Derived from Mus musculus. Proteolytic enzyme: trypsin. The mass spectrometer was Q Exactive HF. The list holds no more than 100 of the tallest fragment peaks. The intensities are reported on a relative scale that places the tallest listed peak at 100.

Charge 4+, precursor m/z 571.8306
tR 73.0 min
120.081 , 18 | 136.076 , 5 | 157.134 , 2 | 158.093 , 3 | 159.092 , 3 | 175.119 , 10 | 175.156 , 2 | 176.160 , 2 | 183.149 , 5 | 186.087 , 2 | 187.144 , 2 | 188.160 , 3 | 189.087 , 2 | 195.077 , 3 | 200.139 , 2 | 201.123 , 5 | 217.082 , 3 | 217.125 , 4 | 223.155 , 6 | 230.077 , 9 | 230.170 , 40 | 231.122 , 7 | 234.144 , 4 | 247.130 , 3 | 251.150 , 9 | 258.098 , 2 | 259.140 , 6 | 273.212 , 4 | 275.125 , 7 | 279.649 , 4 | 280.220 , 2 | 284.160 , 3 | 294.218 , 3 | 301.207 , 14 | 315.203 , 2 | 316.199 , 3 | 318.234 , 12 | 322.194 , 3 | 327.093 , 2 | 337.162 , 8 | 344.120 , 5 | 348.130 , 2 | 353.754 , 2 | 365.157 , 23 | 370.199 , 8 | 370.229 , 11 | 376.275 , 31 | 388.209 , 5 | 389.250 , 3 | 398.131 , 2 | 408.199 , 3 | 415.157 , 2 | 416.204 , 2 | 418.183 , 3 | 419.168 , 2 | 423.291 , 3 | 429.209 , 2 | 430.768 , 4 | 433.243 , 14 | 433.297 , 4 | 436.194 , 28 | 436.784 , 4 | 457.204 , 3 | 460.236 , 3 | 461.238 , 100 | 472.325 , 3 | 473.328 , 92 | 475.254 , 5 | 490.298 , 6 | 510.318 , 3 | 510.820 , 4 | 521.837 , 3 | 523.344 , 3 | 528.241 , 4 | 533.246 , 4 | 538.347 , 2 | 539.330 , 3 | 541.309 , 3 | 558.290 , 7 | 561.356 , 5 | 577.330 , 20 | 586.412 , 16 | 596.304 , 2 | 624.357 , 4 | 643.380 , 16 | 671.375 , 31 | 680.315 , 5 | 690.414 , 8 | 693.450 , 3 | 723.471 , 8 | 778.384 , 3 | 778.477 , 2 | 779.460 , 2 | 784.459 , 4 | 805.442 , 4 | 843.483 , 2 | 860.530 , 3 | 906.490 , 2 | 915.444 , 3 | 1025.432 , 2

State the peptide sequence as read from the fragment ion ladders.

Precursor (4+) at m/z 571.8306: neutral mass 2283.293 Da.

y ladder as read from the C-terminus, with water plus a proton (19.018) as the base:
y1 376.275: +357.257 = K(+229.16)
y2 473.328: +97.053 = P
y3 586.412: +113.084 = L/I
y4 723.471: +137.059 = H
y5 860.530: +137.059 = H
Final y -> MH+: 1423.77 = a stretch that the mass alone does not identify

b ladder from the N-terminus, baseline proton = 1.007:
b1 301.207: +300.200 = A with the terminal +229.16
b2 461.238: +160.031 = C(+57.02)
b3 558.290: +97.052 = P
b4 671.375: +113.085 = L/I
b5 784.459: +113.084 = L/I

Across the two ladders, b 784.459 to the complement of y 860.530: 640.32 = a stretch that the mass alone does not identify

Putting the steps together: [TMT6plex]-AC[Carbamidomethyl]PLL{640.32}HHLPK[TMT6plex]. This is not a full sequence. I and L are not distinguished.

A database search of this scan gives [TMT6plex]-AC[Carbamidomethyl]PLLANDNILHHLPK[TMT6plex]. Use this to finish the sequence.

The gap of 640.32 is ANDNIL, calculated 640.318.
Total: 2283.293 Da calculated, 2283.293 Da from the precursor.

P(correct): 99%
Peak identities:
- internal AN-CO, 158.093
- internal AN, 186.087
- internal LH-CO, 223.155
- internal ND, 230.077
- tag ion, 230.170
- internal HH-CO, 247.130
- internal LH, 251.150
- a1, 273.212
- internal HH, 275.125
- b1, 301.207
- internal NDN, 344.120
- y1, 376.275
- internal LHH, 388.209
- internal ANDN, 415.157
- y5++, 430.768
- a2, 433.243
- internal NDNI, 457.204
- b2, 461.238
- y2, 473.328
- b3, 558.290
- y3, 586.412
- a4, 643.380
- b4, 671.375
- y4, 723.471
- b5, 784.459
- y5, 860.530
- b14++, 906.490